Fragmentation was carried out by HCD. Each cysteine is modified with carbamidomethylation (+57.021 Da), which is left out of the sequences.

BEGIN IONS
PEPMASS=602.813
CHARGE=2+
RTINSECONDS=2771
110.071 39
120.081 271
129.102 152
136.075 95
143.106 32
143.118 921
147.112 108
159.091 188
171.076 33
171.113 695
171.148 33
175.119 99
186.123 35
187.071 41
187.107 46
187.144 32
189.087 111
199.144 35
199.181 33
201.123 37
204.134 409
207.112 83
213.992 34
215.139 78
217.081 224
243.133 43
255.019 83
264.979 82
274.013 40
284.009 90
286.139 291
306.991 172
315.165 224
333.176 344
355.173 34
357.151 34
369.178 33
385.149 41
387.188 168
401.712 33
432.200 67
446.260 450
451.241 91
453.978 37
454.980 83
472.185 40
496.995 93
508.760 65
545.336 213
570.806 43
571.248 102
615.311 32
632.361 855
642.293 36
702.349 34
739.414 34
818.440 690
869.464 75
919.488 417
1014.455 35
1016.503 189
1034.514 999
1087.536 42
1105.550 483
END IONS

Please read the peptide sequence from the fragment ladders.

For precursor m/z 602.813 and charge 2+: neutral mass 1203.611 Da.

Take water plus a proton (19.018) as the start and read the y series from the C-terminus:
y1 147.112: +128.094 = K
y2 204.134: +57.022 = G
y3 333.176: +129.042 = E
y4 446.260: +113.084 = L/I
y6 632.361: +186.101 = tentatively S + V, order unknown
y7 818.440: +186.079 = W
y8 919.488: +101.048 = T
y9 1034.514: +115.026 = D
y10 1105.550: +71.036 = A
Subtract the last y ion from the whole peptide (MH+): 99.07 = V

b fragments, read from the N-terminus, starting with one proton (1.007):
b2 171.113: +170.106 = tentatively A + V, or G + L/I, order unknown
b3 286.139: +115.026 = D
b4 387.188: +101.049 = T

From these steps alone: VADTW[186.101]LEGK. Any L could be I.

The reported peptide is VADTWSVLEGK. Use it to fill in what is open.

The gap of 186.101 is SV, calculated 186.100.
Peptide mass: 1203.614 Da (calculated).

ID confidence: very high
Labelled peaks: y1-H2O at 129.102 | a2 at 143.118 | y1 at 147.112 | imm. W at 159.091 | b2 at 171.113 | y2-H2O at 186.123 | int. AD at 187.071 | y2-NH3 at 187.107 | int. DT-CO at 189.087 | y2 at 204.134 | int. LE-CO at 215.139 | int. DT at 217.081 | int. LE at 243.133 | b3 at 286.139 | y3-H2O at 315.165 | y3 at 333.176 | b4-H2O at 369.178 | b4 at 387.188 | y4 at 446.260 | y8-H2O++ at 451.241 | y9-H2O++ at 508.760 | y6 at 632.361 | b6-H2O at 642.293 | y7 at 818.440 | y8 at 919.488 | y9-H2O at 1016.503 | y9 at 1034.514 | y10-H2O at 1087.536 | y10 at 1105.550